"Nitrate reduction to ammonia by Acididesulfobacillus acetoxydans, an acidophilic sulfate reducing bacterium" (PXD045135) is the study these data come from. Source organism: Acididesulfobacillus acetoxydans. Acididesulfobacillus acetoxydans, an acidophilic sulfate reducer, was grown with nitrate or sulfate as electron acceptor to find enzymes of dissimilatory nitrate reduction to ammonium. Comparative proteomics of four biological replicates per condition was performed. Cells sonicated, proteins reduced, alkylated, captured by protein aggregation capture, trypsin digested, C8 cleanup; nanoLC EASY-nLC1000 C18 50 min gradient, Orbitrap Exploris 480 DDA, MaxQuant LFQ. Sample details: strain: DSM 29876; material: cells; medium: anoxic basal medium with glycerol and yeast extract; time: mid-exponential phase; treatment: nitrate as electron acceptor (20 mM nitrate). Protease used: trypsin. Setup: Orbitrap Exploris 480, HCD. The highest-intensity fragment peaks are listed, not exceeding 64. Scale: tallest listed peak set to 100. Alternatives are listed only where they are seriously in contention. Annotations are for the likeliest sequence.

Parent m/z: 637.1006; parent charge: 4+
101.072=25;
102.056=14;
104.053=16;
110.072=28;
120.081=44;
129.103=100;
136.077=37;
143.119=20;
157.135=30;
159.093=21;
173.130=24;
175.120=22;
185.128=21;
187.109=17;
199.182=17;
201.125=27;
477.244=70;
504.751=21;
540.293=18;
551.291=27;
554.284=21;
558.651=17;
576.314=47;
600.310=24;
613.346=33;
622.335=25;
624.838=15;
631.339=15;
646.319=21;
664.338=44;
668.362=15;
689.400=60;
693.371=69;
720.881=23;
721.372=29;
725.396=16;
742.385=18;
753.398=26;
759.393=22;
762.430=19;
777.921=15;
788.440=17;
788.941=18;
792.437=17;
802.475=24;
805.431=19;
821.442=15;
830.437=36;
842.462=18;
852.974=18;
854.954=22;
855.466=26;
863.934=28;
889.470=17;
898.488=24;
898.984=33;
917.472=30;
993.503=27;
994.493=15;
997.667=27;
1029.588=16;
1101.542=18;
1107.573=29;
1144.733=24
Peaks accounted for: immonium E (102.056), immonium M (104.053), y1 (175.120), b9-NH3(2+) (477.244), b6 (613.346), y10(2+) (624.838), y13(2+) (788.440), y13(2+) isotope (788.941), y14(2+) (852.974), y15(2+) (917.472)
Interpretation: RAGINTVEELTLKTEEDMIKVR
Certainty: 90%
Modified residues: none | Formula: C108H189N31O37S | Precursor mass error: +5.9 ppm | Bond coverage: 6 of 21 | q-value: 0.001 | Taxon: Acididesulfobacillus acetoxydans